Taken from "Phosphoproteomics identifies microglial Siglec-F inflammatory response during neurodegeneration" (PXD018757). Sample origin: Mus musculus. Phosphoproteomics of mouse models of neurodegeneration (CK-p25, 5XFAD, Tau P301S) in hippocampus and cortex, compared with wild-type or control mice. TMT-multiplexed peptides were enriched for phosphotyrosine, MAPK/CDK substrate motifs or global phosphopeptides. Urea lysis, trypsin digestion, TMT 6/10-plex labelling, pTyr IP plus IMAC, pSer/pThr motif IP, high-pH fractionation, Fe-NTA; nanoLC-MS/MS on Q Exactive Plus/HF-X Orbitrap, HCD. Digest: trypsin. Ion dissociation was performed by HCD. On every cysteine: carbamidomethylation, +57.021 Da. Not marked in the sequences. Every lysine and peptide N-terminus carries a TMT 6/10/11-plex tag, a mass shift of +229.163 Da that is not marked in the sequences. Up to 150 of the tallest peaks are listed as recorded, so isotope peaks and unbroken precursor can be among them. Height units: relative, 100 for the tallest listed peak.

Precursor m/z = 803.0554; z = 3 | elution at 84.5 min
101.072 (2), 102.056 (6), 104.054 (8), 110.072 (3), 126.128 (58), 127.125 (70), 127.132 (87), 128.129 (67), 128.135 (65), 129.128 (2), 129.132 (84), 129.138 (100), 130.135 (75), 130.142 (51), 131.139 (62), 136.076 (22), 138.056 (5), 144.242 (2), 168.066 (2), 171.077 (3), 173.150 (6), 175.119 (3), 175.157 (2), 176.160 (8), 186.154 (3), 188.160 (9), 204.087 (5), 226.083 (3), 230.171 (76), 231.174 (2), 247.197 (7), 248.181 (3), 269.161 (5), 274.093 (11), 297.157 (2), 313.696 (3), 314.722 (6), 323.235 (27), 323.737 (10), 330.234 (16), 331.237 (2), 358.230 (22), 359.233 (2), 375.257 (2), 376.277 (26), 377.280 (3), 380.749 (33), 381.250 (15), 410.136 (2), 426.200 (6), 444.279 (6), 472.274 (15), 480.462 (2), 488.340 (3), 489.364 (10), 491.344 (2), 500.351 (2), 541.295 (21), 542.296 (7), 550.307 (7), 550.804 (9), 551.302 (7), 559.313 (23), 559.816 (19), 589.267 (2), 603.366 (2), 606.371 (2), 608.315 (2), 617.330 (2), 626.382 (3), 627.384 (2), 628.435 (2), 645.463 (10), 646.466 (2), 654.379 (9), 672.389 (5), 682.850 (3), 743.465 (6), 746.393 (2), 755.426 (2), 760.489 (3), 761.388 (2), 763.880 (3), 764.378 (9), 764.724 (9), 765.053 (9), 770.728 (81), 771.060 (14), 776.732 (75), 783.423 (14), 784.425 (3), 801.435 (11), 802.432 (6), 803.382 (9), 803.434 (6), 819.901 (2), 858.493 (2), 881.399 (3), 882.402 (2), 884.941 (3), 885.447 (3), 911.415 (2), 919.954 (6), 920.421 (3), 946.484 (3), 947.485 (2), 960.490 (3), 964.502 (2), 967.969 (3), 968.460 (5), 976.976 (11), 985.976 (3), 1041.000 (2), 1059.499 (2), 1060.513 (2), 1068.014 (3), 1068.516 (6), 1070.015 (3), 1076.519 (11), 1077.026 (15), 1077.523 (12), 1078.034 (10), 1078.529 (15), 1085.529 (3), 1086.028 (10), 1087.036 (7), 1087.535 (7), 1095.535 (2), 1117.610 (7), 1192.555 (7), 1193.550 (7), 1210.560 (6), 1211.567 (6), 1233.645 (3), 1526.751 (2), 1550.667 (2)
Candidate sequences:
1. QNS[Phospho]LEYMDQNDDRLK (very strong, 99%)
Modifications: phosphorylation on S3
Precursor error: +6.3 ppm
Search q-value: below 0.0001
From protein: Hepatic and glial cell adhesion molecule (Hepacam, Q640R3)
Residues: 278-292
Organism: Mus musculus
Measured neutral mass: 2406.144 Da
Fragment annotation: imm. Q 101.07, imm. E 102.06, imm. M 104.05, tag reporter 126.13, tag reporter 127.13, tag reporter 127.13, tag reporter 128.13, tag reporter 128.14, tag reporter 129.13, tag reporter 129.13, tag reporter 129.14, tag reporter 130.14, tag reporter 130.14, tag reporter 131.14, imm. Y 136.08, tag ion 230.17, tag ion isotope 231.17, y3-NH3^2+ 314.72, y3^2+ 323.24, y3^2+ isotope 323.74, a1 330.23, a1 isotope 331.24, b1 358.23, b1 isotope 359.23, y1 376.28, y1 isotope 377.28, y4^2+ 380.75, y4^2+ isotope 381.25, int. S[Phospho]LE 410.14, a2 444.28, b2 472.27, y2 489.36, b3-H3PO4 541.30, b3-H3PO4 isotope 542.30, y7-H2O^2+ 550.31, y7-NH3^2+ 550.80, y7-NH3^2+ isotope 551.30, y7^2+ 559.31, y7^2+ isotope 559.82, y8-NH3^2+ 608.32, y3-NH3 628.44, y3 645.46, y3 isotope 646.47, b4-H3PO4 654.38, y4-NH3 743.47, y4 760.49, y10^2+ 763.88, b5-H3PO4 783.42, b5-H3PO4 isotope 784.43, y5-NH3 858.49, b5 881.40, b5 isotope 882.40, y12^2+ 884.94, y12^2+ isotope 885.45, b6-H3PO4 946.48, b6-H3PO4 isotope 947.49, y7 1117.61, b8-H3PO4 1192.56, b8-H3PO4 isotope 1193.55, y10 1526.75